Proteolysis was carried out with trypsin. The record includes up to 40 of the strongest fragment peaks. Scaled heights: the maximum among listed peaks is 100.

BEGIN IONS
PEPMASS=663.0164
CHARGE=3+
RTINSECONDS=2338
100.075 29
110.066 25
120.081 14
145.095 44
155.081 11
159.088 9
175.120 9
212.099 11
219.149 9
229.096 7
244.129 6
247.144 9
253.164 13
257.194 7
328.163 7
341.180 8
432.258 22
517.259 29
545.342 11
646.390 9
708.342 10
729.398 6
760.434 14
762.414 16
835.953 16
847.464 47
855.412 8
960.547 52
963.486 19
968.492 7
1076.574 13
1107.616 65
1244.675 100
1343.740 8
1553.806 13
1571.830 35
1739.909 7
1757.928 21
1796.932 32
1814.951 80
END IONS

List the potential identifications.
ATGSVNNVHFLSNTISGIR (prob. 99%)

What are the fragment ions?
175.120,y1
432.258,y4
545.342,y5
646.390,y6
760.434,y7
847.464,y8
960.547,y9
1107.616,y10
1244.675,y11
1343.740,y12
729.398,y13 2+
1571.830,y14
835.953,y15 2+
1757.928,y16
1814.951,y17
1553.806,y14-H2O
1739.909,y16-H2O
1796.932,y17-H2O
155.081,b2-H2O
145.095,a2
244.129,int. GSV
328.163,int. VNN
120.081,imm(F)